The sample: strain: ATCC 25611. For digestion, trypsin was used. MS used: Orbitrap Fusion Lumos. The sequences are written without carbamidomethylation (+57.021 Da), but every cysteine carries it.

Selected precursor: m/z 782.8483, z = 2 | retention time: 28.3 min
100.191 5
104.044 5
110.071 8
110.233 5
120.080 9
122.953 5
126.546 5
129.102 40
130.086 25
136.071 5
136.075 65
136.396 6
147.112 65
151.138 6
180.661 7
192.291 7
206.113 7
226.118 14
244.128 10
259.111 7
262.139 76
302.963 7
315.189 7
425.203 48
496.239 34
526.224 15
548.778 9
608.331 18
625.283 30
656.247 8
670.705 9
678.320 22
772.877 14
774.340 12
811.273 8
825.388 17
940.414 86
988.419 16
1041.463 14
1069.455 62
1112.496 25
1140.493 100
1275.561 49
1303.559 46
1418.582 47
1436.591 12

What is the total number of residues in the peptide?
13 residues.

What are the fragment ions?
147.112 is y1, 262.139 is y2, 425.203 is y3, 496.239 is y4, 625.283 is y5, 988.419 is y8, 678.320 is b6, 825.388 is b7, 940.414 is b8, 1069.455 is b9, 1140.493 is b10, 1303.559 is b11, 1418.582 is b12, 129.102 is y1-H2O, 130.086 is y1-NH3, 244.128 is y2-H2O, 526.224 is b9-H2O²⁺, 1041.463 is a9, 1112.496 is a10, 1275.561 is a11, 774.340 is parent-NH3²⁺, 120.080 is imm(F), 136.075 is imm(Y)

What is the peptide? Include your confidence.
AREGYTFDEAYDK (99%)

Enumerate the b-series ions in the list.
b6, b7, b8, b9, b10, b11 and b12.

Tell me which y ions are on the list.
y1, y2, y3, y4, y5 and y8.

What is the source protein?
NADP-dependent malic enzyme (CTM46_09870, A0A2D3LMK7), residues 518 to 530; number of other genes with the same peptide: 13.